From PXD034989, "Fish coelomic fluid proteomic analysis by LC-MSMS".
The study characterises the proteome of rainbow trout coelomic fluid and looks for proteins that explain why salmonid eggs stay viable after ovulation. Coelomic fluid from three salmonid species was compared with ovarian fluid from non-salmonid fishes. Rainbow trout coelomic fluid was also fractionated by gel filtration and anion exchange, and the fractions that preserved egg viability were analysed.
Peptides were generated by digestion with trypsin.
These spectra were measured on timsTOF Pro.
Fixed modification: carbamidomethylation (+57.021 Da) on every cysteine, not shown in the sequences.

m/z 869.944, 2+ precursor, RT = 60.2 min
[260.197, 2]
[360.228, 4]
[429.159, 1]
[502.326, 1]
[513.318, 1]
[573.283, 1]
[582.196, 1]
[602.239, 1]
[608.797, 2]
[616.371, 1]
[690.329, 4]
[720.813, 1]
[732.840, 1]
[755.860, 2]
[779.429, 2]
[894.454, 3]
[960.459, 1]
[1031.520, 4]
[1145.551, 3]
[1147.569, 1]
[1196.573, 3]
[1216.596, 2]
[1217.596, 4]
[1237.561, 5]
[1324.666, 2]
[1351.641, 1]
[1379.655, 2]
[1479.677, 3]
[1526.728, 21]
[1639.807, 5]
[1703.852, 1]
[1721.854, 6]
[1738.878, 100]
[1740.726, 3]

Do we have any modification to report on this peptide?
No, there is none to report.

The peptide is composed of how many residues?
A total of 14 residues.

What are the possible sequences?
VIFYANHDYNLEIK, high, 99%

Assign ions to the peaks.
m/z 260.20: y2+
m/z 360.23: b3+
m/z 502.33: y4+
m/z 573.28: y9++
m/z 608.80: y10++
m/z 616.37: y5+
m/z 690.33: y11++
m/z 779.43: y6+
m/z 894.45: y7+
m/z 960.46: b8+
m/z 1031.52: y8+
m/z 1145.55: y9+
m/z 1216.60: y10+
m/z 1237.56: b10+
m/z 1379.66: y11+
m/z 1479.68: b12+
m/z 1526.73: y12+
m/z 1639.81: y13+
m/z 1738.88: prec+

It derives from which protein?
alpha-N-acetylgalactosaminide alpha-2,6-sialyltransferase (LOC110488217, A0A8C7VIS4, Oncorhynchus mykiss), residues 384 to 397 (not unique: other genes encoding it, 4).

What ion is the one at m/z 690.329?
m/z 690.329: y11++, the last 11 residues (YANHDYNLEIK), charge 2+.

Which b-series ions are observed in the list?
b3, b8, b10 and b12.

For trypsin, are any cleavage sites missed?
Count: 0.